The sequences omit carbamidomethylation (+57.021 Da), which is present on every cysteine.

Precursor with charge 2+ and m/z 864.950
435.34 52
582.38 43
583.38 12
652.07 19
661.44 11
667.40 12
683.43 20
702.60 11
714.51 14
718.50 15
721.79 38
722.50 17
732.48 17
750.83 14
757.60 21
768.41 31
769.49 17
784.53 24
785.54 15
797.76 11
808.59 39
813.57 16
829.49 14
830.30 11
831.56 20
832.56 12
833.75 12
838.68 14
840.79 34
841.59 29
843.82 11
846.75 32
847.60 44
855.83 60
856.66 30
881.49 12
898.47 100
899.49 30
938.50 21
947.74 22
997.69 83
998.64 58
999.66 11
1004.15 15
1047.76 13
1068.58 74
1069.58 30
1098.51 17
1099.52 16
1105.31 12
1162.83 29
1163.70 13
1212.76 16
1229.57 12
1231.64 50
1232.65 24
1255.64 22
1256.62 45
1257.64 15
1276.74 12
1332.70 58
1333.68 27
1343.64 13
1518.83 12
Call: LPSVTYAVNTTFPYR
Reliability: high
Chemical formula: C81H121N19O23
Stretches of unproven order: S3-V4, P13-R15
What each peak is: [(435.34, "y3"), (582.38, "y4"), (583.38, "y4 13C"), (661.44, "b6"), (683.43, "y5"), (714.51, "b7-H2O"), (732.48, "b7"), (784.53, "y6"), (785.54, "y6 13C"), (808.59, "y14(2+)"), (813.57, "b8-H2O"), (831.56, "b8"), (832.56, "b8 13C"), (855.83, "p-H2O(2+)"), (881.49, "y7-NH3"), (898.47, "y7"), (899.49, "y7 13C"), (997.69, "y8"), (998.64, "y8 13C"), (1068.58, "y9"), (1069.58, "y9 13C"), (1231.64, "y10"), (1232.65, "y10 13C"), (1276.74, "b12-H2O"), (1332.70, "y11"), (1333.68, "y11 13C"), (1518.83, "y13")]

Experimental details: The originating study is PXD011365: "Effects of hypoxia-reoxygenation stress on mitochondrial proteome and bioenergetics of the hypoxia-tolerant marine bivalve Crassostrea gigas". Origin (species): Magallana gigas. Sample details: material: gill mitochondria; extract: phosphoprotein-enriched mitochondrial proteins. Digested with trypsin. Fragments were measured at unit resolution, so match them within 0.5 m/z.